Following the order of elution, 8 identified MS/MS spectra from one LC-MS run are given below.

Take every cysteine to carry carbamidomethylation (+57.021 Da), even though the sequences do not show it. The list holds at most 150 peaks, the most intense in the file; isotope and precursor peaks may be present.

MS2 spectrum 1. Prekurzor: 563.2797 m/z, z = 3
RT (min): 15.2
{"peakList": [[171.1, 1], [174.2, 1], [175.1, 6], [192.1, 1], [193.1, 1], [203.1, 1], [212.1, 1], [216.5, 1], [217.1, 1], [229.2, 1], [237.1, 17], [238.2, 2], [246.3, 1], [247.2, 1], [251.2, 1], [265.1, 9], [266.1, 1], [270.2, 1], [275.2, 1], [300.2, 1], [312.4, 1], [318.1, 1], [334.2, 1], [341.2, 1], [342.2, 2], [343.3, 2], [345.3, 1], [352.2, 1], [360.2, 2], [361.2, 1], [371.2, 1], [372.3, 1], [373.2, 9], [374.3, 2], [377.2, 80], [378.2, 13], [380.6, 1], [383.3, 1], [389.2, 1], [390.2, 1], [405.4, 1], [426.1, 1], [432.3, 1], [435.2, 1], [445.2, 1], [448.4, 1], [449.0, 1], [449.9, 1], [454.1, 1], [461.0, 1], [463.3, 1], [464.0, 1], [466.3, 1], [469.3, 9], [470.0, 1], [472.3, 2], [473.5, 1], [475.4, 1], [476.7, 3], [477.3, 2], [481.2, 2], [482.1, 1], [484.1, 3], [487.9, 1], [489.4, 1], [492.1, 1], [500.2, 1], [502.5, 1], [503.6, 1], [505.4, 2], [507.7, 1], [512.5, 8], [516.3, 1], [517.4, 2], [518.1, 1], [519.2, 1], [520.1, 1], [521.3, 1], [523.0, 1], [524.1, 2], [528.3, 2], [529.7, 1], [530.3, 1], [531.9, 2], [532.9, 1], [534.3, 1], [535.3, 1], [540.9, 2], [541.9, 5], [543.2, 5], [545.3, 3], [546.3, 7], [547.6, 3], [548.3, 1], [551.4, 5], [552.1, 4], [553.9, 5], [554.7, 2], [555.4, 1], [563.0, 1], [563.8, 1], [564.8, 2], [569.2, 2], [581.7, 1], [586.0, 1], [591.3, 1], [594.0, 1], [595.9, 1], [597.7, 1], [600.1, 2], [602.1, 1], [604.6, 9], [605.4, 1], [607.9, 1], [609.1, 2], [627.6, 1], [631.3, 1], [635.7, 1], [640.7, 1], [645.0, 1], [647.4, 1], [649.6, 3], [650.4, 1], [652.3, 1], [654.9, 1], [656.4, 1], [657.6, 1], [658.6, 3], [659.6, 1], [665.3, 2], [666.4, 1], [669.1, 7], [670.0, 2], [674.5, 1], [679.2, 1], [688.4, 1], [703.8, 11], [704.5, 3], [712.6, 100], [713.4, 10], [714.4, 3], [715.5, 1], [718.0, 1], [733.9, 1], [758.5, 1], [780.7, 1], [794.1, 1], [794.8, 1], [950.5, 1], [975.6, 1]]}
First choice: TYSEAIATHGNAVPTR
Est. probability: 90%
PTMs: none
Residues the ladder does not order: T1-Y2, T8-N11, A12-V13, P14-T15
Peak annotations: y_1 at 175.1, y_3 at 373.2, y_5 at 543.2, y_9^2 at 476.7, y_10^2 at 512.5, y_12^2 at 604.6, y_13^2 at 669.1, y_14^2 at 712.6, b_2 at 265.1, b_5 at 552.1, y_14-18^3 at 469.3, a_2 at 237.1, y_14-17^2 or y_14-18^2 at 703.8, y_3+i at 374.3

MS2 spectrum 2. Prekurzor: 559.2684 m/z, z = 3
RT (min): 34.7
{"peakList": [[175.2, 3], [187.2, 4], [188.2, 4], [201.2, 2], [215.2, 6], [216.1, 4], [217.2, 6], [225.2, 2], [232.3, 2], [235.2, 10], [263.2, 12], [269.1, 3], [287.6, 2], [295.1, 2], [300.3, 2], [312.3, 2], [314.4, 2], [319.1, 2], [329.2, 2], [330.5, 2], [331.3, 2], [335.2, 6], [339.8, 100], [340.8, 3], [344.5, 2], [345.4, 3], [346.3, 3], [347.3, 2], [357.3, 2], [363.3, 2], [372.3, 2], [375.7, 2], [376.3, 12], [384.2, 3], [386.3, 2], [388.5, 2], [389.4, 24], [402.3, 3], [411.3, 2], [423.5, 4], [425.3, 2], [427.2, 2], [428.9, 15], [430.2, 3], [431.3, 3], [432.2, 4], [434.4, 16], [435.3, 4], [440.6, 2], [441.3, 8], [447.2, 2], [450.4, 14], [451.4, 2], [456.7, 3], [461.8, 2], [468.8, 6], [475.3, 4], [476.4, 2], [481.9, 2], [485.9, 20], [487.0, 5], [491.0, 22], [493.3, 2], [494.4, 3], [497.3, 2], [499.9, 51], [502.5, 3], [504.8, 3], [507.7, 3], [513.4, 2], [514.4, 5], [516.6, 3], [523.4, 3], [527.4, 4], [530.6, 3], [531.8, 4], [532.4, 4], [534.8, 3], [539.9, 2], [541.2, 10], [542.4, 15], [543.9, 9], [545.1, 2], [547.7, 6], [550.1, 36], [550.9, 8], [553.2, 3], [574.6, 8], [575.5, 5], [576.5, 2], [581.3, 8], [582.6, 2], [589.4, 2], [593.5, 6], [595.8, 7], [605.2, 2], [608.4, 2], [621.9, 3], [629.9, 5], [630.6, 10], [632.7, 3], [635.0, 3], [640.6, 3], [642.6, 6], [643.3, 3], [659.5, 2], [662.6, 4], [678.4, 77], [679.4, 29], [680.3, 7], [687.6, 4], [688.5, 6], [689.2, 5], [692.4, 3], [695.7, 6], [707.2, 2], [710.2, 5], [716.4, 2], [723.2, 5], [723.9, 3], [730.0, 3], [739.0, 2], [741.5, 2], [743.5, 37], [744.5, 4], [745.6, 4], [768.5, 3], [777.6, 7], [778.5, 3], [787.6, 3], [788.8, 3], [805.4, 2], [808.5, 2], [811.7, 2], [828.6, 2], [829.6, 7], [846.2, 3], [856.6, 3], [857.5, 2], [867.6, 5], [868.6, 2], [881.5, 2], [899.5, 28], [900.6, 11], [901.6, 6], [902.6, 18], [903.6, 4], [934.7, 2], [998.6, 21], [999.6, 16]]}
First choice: MTVHDDTVVPFVCR
Est. probability: 99%
PTMs: only the fixed ones
Residues the ladder does not order: M1-H4, D5-V8, P10-F11
Peak annotations: y_1 at 175.2, y_2 at 335.2, y_3 at 434.4, y_5 at 678.4, y_5^2 at 339.8, y_6 at 777.6, y_6^2 at 389.4, b_4^2 at 235.2, b_8 at 899.5, b_8^2 at 450.4, b_9 at 998.6, b_9^2 at 499.9, b_9-18^2 at 491.0, b_8-18^2 or a_4 at 441.3, y_3+i at 435.3, y_5+i at 679.4, y_6+i at 778.5, b_8+i at 900.6, b_9+i at 999.6

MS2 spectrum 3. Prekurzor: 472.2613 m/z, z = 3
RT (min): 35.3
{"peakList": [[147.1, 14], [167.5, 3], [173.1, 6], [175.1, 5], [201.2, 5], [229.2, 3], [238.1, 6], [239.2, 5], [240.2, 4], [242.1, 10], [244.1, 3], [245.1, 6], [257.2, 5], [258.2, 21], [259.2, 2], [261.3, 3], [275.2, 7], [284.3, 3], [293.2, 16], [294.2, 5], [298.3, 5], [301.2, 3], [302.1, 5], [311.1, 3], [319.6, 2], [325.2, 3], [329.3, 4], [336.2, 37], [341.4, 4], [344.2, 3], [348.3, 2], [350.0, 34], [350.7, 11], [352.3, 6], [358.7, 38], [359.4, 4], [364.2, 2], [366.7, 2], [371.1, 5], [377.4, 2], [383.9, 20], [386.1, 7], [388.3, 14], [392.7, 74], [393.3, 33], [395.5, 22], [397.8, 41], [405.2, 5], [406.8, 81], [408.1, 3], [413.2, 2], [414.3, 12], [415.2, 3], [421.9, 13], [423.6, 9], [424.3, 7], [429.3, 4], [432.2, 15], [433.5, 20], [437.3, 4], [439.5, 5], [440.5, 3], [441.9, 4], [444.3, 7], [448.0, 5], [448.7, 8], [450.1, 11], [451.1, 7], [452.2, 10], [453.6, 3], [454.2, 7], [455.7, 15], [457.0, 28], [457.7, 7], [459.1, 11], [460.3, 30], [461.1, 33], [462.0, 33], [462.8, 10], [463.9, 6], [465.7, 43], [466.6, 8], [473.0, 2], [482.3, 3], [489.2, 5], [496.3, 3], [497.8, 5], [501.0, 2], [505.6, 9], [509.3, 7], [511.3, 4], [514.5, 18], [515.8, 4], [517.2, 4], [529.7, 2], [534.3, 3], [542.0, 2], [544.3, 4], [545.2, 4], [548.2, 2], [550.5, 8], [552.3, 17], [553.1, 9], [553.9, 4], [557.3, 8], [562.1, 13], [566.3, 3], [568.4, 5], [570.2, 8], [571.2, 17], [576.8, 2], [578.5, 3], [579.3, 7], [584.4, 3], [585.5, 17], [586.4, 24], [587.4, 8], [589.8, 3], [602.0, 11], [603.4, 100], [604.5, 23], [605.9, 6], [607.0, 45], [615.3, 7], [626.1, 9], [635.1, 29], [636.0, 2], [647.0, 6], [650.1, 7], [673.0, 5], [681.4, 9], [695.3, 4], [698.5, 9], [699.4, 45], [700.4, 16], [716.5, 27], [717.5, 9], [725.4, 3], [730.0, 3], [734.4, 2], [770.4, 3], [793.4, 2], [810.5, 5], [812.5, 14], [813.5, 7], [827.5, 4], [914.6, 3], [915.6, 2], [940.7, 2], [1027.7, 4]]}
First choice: SVHDIFLQSLQK
Est. probability: 99%
PTMs: none
Residues the ladder does not order: S1-I5, Q8-S9
Peak annotations: y_1 at 147.1, y_2 at 275.2, y_3 at 388.3, y_5 at 603.4, y_6 at 716.5, y_6^2 at 358.7, y_7^2 at 432.2, b_5 at 552.3, b_6 at 699.4, b_7 at 812.5, b_7^2 at 406.8, b_9 at 1027.7, b_9^2 at 514.5, b_10^2 at 571.2, b_11^2 at 635.1, y_2-17 at 258.2, y_5-17 at 586.4, b_6-18 at 681.4, b_7-18^2 at 397.8, b_8-18^2 at 462.0, b_11-18^2 at 626.1, b_6^2 or y_6-18^2 at 350.0, y_5-17+i at 587.4, y_5+i at 604.5, b_6+i at 700.4, y_6+i at 717.5, b_7+i at 813.5

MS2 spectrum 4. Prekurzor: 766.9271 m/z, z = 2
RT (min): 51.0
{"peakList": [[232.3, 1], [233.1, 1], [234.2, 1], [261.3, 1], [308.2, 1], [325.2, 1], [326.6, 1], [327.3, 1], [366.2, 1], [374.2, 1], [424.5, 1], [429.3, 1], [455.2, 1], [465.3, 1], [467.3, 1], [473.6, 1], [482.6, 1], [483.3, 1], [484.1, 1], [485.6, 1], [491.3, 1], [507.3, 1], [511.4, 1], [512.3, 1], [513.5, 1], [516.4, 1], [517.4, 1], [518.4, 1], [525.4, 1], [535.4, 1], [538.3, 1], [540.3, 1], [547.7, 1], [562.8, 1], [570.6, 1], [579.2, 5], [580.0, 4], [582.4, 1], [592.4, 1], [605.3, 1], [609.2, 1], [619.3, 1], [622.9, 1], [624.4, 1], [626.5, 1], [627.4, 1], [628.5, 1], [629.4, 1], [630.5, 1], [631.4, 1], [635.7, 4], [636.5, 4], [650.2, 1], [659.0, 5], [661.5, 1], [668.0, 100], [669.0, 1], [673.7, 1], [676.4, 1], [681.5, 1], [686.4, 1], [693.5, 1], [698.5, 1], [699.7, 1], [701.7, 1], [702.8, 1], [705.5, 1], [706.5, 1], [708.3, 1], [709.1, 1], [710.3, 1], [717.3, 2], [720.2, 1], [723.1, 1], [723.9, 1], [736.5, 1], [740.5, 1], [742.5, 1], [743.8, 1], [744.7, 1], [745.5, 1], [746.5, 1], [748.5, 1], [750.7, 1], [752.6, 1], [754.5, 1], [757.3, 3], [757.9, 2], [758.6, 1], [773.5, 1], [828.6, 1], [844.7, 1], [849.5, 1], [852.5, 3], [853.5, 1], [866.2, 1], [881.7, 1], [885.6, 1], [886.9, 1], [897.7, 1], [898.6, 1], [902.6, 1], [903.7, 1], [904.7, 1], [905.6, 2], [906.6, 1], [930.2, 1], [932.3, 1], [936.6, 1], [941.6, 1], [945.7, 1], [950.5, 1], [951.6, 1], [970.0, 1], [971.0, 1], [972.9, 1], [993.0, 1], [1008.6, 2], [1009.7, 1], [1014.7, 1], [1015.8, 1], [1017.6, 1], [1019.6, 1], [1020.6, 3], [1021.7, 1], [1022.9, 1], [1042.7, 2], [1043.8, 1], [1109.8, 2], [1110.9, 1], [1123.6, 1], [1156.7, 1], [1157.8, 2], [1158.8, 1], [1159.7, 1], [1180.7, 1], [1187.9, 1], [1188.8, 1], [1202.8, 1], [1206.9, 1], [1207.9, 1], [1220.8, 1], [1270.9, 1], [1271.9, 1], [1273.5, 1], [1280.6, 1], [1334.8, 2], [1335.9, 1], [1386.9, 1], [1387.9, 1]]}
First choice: VVPGATGVFLTCALK
Est. probability: 99%
PTMs: only the fixed ones
Residues the ladder does not order: P3-T6, G7-V8, F9-K15
Peak annotations: y_7 at 852.5, y_9 at 1008.6, y_13^2 at 668.0, y_13-18^2 at 659.0, y_7+i at 853.5, y_9+i at 1009.7

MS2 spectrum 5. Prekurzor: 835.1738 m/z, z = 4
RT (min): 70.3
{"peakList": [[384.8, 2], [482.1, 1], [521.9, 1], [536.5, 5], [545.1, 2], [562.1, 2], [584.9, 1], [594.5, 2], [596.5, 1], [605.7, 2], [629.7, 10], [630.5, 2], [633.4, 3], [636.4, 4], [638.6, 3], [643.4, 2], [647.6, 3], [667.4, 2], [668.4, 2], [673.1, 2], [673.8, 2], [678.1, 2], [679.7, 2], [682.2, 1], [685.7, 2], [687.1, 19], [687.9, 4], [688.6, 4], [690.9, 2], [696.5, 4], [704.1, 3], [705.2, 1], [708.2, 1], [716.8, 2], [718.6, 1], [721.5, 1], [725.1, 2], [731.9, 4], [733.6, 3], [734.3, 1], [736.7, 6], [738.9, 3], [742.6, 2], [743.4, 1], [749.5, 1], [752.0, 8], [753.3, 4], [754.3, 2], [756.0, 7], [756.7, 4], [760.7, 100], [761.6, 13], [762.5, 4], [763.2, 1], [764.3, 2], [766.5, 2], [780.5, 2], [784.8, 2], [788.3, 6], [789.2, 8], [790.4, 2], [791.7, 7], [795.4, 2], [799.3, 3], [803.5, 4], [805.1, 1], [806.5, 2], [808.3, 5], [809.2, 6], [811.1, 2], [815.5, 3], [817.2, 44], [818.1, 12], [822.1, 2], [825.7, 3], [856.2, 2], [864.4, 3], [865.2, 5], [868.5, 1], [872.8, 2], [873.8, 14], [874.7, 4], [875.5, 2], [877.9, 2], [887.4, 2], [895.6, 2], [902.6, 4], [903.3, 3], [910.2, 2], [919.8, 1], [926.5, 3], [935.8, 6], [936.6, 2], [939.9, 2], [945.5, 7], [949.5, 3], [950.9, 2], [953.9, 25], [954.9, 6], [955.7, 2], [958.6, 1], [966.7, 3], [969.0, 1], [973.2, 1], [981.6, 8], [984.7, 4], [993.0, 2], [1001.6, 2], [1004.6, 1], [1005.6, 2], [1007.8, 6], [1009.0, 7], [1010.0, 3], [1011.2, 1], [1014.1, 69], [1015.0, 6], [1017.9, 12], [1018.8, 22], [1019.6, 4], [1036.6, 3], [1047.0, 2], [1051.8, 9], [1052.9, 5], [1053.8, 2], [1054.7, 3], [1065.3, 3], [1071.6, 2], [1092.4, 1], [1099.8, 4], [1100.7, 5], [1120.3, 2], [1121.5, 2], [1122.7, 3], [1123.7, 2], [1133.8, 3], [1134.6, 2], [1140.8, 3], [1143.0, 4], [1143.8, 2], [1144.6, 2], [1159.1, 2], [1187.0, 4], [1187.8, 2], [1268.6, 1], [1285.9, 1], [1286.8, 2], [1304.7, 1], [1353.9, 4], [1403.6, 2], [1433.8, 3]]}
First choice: SVLPHVDFASSYECLLFDADRLNGTLNRK
Est. probability: 99%
PTMs: only the fixed ones
Residues the ladder does not order: S1-V6, D7-Y12, A19-D20, R21-K29
Peak annotations: y_9 at 1071.6, y_11^2 at 629.7, y_12^2 at 687.1, y_13^2 at 760.7, y_14^2 at 817.2, y_15^2 at 873.8, y_16^2 at 953.9, y_17^2 at 1017.9, b_6 at 633.4

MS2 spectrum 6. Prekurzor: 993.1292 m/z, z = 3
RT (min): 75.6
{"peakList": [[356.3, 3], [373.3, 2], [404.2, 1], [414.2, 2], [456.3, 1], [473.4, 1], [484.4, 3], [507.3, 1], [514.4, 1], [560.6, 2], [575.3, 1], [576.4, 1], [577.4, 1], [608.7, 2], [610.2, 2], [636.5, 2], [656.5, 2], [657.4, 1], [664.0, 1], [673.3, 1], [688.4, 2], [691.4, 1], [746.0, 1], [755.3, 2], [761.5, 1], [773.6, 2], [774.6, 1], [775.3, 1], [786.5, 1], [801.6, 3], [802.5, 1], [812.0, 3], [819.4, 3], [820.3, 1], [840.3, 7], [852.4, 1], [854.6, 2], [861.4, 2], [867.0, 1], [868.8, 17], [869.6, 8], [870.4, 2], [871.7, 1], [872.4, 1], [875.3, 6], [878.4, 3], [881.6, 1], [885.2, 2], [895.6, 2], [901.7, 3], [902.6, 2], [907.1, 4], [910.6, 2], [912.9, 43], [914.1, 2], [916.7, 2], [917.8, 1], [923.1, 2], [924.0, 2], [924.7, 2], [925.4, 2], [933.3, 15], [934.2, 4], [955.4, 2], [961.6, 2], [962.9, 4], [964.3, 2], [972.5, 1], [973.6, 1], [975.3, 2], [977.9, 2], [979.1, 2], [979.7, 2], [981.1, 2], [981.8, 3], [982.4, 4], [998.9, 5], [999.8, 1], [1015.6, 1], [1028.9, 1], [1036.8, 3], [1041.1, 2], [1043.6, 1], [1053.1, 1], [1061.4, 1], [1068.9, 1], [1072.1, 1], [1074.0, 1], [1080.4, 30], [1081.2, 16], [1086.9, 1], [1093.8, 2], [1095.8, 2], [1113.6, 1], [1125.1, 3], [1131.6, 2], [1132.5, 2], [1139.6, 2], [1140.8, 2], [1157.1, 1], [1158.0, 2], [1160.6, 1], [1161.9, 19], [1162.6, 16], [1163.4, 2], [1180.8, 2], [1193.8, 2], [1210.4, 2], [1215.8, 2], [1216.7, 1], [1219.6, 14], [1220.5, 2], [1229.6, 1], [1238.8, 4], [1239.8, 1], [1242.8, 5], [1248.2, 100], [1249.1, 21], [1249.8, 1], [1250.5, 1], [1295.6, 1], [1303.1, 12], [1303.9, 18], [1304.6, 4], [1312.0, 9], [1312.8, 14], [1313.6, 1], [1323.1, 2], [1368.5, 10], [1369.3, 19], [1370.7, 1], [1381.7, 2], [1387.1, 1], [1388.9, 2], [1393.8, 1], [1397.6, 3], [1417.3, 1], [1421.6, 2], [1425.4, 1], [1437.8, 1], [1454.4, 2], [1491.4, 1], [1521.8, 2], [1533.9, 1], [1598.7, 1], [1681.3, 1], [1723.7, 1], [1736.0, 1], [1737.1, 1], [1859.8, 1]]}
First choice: LELQGDYYMEGGMFQEALEHYGVVAK
Est. probability: 99%
PTMs: none
Residues the ladder does not order: L1-E2, G5-D6, E10-Q15, E16-H20, Y21-K26
Peak annotations: y_6 at 636.5, y_11 at 1215.8, y_17^2 at 933.3, y_19^2 at 1080.4, y_20^2 at 1161.9, y_23^2 at 1312.0, y_24^2 at 1368.5, y_24^3 at 912.9, b_3 at 356.3, b_4 at 484.4, b_7 at 819.4, b_8 at 982.4, b_20-18^2 at 1162.6, y_16^2 or y_23-18^3 at 868.8, y_23-17^2 or y_23-18^2 at 1303.1, b_7+i at 820.3, y_11+i at 1216.7

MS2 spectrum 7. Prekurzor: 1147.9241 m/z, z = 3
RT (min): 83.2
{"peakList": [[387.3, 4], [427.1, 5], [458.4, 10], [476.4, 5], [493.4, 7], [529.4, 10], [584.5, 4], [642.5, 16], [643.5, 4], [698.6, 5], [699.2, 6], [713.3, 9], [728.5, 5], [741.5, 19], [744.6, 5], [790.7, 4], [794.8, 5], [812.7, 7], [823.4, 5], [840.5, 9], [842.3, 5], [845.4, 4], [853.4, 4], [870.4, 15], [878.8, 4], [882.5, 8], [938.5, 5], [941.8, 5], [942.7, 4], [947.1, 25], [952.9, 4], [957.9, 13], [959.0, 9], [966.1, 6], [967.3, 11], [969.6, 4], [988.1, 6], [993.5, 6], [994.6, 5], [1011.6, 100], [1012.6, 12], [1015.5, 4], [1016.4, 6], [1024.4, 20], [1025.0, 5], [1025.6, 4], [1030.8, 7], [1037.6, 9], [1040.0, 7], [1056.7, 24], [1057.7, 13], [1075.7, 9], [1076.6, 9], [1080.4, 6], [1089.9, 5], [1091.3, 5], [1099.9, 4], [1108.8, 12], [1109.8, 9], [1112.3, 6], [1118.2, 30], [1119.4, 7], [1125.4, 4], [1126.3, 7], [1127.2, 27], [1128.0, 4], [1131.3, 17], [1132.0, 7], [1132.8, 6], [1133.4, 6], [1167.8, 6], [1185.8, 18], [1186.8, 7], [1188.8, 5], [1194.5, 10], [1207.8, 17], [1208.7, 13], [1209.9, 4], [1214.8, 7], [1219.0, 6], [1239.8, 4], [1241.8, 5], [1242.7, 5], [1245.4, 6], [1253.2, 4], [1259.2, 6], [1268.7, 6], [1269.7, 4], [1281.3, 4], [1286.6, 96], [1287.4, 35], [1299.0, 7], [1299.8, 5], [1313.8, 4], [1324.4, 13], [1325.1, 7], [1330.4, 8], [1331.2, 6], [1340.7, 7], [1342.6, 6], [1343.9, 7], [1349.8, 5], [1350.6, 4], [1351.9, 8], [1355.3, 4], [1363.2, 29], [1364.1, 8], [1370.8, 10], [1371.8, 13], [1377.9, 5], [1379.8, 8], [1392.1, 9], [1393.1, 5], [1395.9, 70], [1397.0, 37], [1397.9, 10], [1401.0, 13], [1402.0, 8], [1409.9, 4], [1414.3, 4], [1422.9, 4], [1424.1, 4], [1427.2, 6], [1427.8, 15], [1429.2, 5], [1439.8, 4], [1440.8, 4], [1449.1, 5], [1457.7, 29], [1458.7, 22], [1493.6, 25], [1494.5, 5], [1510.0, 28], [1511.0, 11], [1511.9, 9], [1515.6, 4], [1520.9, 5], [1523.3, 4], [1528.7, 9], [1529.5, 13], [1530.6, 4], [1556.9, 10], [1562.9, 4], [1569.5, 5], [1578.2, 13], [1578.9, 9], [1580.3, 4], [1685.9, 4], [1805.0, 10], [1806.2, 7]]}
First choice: AVNLCSVGGHIVYSTCTLNPLEDEAVIAAVLR
Est. probability: 99%
PTMs: only the fixed ones
Residues the ladder does not order: V2-V7, G8-V12, S14-L18, P20-L21, D23-E24, L31-R32
Peak annotations: y_3 at 387.3, y_4 at 458.4, y_5 at 529.4, y_6 at 642.5, y_7 at 741.5, y_8 at 812.7, y_10 at 1056.7, y_11 at 1185.8, y_13 at 1395.9, y_14 at 1510.0, y_20^2 at 1118.2, y_25^2 at 1349.8, y_31^2 at 1685.9, b_7 at 744.6, b_12 at 1207.8, b_13 at 1370.8, b_18^2 at 967.3, b_19^2 at 1024.4, b_26^2 at 1401.0, b_29^2 at 1528.7, b_30^2 at 1578.2, y_13-18 at 1377.9, b_9-18 at 840.5, b_14-18 at 1439.8, b_14 or b_27^2 at 1457.7, y_6+i at 643.5, y_10+i at 1057.7, y_11+i at 1186.8, b_12+i at 1208.7, y_13+i at 1397.0, y_14+i at 1511.0

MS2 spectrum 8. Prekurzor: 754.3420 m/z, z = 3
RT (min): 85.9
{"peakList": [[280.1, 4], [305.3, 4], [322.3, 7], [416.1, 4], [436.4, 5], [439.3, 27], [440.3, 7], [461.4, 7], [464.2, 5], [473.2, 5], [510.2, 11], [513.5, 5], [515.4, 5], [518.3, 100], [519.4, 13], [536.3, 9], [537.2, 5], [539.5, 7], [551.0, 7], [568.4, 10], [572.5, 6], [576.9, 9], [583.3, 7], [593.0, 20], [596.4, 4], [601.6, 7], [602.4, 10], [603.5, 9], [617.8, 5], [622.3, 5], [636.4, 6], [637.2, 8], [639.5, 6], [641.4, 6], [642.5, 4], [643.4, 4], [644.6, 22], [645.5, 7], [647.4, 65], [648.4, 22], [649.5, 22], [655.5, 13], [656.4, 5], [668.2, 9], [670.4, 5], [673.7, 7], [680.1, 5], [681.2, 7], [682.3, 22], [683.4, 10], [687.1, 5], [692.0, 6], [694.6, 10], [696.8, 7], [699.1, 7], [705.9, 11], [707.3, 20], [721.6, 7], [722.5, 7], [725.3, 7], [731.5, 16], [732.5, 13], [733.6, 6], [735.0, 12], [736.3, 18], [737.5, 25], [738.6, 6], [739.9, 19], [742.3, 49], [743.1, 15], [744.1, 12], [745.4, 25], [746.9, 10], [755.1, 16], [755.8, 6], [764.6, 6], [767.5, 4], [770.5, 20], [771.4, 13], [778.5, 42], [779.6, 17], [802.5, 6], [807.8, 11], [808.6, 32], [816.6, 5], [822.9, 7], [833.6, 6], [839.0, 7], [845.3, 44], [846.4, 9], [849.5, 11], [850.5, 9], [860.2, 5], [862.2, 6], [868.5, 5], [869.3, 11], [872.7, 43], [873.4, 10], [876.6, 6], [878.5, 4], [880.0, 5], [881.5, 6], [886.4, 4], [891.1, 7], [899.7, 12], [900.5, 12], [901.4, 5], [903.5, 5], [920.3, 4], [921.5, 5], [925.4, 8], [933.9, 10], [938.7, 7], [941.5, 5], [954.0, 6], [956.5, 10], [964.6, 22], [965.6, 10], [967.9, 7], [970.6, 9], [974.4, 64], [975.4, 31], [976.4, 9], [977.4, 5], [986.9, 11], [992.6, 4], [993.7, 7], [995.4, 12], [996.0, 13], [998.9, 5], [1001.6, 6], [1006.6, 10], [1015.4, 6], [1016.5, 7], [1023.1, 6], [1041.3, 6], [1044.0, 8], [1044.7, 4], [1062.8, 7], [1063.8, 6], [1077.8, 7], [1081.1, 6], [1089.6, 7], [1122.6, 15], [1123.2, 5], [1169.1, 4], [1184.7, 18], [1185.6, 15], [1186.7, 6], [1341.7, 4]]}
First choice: CCDFVYEPLLDAMEPVFR
Est. probability: 99%
PTMs: only the fixed ones
Residues the ladder does not order: C1-F4, P8-L9, P15-V16, F17-R18
Peak annotations: y_2 at 322.3, y_4 at 518.3, y_5 at 647.4, y_6 at 778.5, y_7 at 849.5, y_8 at 964.6, y_11^2 at 644.6, b_4 at 583.3, b_5 at 682.3, b_6 at 845.3, b_7 at 974.4, b_9^2 at 593.0, b_10^2 at 649.5, b_12^2 at 742.3, b_14^2 at 872.7, b_16^2 at 970.6, y_4+i at 519.4, y_5+i at 648.4, b_5+i at 683.4, y_6+i at 779.6, b_6+i at 846.4, y_8+i at 965.6, b_7+i at 975.4

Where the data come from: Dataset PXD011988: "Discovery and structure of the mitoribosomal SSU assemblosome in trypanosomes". The sample material stems from Trypanosoma brucei brucei TREU927. Sample conditions: strain: TREU927; material: affinity-purified mitoribosomal small subunit assembly intermediate. Digestion: trypsin. The instrument used was LTQ Orbitrap Elite. Fragment tolerance: 0.5 m/z.